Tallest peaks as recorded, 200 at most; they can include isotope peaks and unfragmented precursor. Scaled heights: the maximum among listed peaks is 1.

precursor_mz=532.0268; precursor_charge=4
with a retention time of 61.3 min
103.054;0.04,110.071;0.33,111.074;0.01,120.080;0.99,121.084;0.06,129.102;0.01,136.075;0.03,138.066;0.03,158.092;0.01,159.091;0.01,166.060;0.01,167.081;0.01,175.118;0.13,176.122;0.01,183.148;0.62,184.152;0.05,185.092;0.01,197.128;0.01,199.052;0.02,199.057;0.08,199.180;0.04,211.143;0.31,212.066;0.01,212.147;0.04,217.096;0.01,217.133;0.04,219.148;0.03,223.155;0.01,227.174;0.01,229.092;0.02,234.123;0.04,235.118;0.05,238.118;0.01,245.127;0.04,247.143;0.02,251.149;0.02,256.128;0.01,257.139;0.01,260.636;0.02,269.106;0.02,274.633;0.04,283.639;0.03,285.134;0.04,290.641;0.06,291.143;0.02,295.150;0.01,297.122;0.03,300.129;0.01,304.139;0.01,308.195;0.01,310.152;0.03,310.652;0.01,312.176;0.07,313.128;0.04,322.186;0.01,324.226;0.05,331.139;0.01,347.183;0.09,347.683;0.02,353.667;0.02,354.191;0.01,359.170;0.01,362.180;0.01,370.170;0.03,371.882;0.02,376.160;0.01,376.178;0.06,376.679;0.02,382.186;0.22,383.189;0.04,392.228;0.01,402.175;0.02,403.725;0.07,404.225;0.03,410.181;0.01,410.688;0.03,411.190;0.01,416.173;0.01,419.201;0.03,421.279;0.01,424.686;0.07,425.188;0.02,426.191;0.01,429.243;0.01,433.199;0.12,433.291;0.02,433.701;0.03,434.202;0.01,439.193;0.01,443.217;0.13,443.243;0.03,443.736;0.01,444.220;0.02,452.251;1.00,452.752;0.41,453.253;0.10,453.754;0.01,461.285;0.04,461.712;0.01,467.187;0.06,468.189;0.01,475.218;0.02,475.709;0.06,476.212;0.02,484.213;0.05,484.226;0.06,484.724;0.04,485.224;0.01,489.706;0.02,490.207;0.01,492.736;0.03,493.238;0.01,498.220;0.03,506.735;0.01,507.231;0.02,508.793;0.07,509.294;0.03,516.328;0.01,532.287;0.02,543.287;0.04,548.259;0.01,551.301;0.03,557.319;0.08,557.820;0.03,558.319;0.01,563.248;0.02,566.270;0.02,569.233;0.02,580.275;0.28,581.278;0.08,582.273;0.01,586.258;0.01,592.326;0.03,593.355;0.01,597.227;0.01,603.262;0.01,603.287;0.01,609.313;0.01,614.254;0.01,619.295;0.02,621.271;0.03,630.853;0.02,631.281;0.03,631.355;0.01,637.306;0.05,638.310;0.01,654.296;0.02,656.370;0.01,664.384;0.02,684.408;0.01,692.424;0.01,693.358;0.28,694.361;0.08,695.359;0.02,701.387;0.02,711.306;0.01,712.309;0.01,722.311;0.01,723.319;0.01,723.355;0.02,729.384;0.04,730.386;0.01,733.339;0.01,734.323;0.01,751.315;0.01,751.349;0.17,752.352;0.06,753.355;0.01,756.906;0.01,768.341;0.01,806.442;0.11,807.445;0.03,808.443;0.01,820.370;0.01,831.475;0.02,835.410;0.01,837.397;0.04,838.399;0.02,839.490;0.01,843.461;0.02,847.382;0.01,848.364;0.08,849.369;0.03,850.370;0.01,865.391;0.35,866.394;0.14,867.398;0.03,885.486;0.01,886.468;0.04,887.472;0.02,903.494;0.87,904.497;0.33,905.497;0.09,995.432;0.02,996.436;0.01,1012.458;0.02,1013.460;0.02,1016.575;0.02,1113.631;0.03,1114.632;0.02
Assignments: 175.118 y1 +R | 312.176 y2 +H | 443.217 y3 +M | 580.275 y4 +H | 290.641 y4++ | 693.358 y5 +L | 347.183 y5++ | 806.442 y6 +L | 403.725 y6++ | 903.494 y7 +P | 452.251 y7++ | 1016.575 y8 +I | 508.793 y8++ | 1113.631 y9 +P | 557.319 y9++ | 371.882 y9+++ | 630.853 y10++ +F | 245.127 b2 +PF | 382.186 b3 +H | 566.270 b5 +PS | 283.639 b5++ | 637.306 b6 +A | 751.349 b7 +N | 376.178 b7++ | 865.391 b8 +N | 433.199 b8++ | 1012.458 b9 +F | 506.735 b9++ | 158.092 y1-NH3 | 295.150 y2-NH3 | 563.248 y4-NH3 | 886.468 y7-NH3 | 443.736 y7-NH3++ | 548.259 b5-H2O | 274.633 b5-H2O++ | 619.295 b6-H2O | 310.152 b6-H2O++ | 733.339 b7-H2O | 734.323 b7-NH3 | 847.382 b8-H2O | 848.364 b8-NH3 | 424.686 b8-NH3++ | 995.432 b9-NH3 | 498.220 b9-NH3++ | 603.287 b11-NH3++ | 217.133 a2 | 354.191 a3 | 609.313 a6 | 723.355 a7 | 837.397 a8 | 167.081 int. PS-H2O | 183.148 int. PI-CO | 185.092 int. PS | 199.180 int. LL-CO | 211.143 int. PI | 223.155 int. LH-CO | 227.174 int. LL | 229.092 int. NN | 235.118 int. HP | 238.118 int. PSA-H2O | 251.149 int. LH | 256.128 int. PSA | 257.139 int. FH-CO | 269.106 int. HM | 285.134 int. FH | 300.129 int. ANN | 308.195 int. PIP | 324.226 int. IPL | 359.170 int. NFP | 370.170 int. PSAN | 376.160 int. NNF | 421.279 int. PIPL | 461.285 int. PLLH | 484.213 int. PSANN | 592.326 int. PLLHM | 631.281 int. PSANNF | 729.384 int. PLLHMH | 110.071 immonium H | 120.080 immonium F | 111.074 immonium H iso1 | 121.084 immonium F iso1 | 176.122 y1 iso1 | 184.152 int. PI-CO iso1 | 212.147 int. PI iso1 | 291.143 y4++ iso1 | 310.652 b6-H2O++ iso1 | 347.683 y5++ iso1 | 376.679 b7++ iso1 | 383.189 b3 iso1 | 404.225 y6++ iso1 | 425.188 b8-NH3++ iso1 | 433.701 b8++ iso1 | 434.202 b8++ iso2 | 444.220 y3 iso1 | 452.752 y7++ iso1 | 453.253 y7++ iso2 | 453.754 y7++ iso3 | 509.294 y8++ iso1 | 557.820 y9++ iso1 | 558.319 y9++ iso2 | 581.278 y4 iso1 | 631.355 y10++ iso1 | 638.310 b6 iso1 | 694.361 y5 iso1 | 695.359 y5 iso2 | 730.386 int. PLLHMH iso1 | 752.352 b7 iso1 | 753.355 b7 iso2 | 807.445 y6 iso1 | 808.443 y6 iso2 | 838.399 a8 iso1 | 849.369 b8-NH3 iso1 | 850.370 b8-NH3 iso2 | 866.394 b8 iso1 | 867.398 b8 iso2 | 887.472 y7-NH3 iso1 | 904.497 y7 iso1 | 905.497 y7 iso2 | 996.436 b9-NH3 iso1 | 1013.460 b9 iso1 | 1114.632 y9 iso1
Likeliest peptide: PFHPSANNFPIPLLHMHR (confidence 99%)
Elemental formula: C99H145N29O22S
Matched intensity: 87%
Cleavages seen: 15 of 17
From protein: Germinal-center associated nuclear protein (MCM3AP, O60318)
Precursor neutral mass: 2124.078 Da
Order taken from the database: P1-F2, P4-S5

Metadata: The sample derives from Homo sapiens. Sample details: strain: HEK293; material: cells; method: SILAC labelling; fraction: 14. Proteolysis was carried out with trypsin. The spectra were recorded with HCD fragmentation.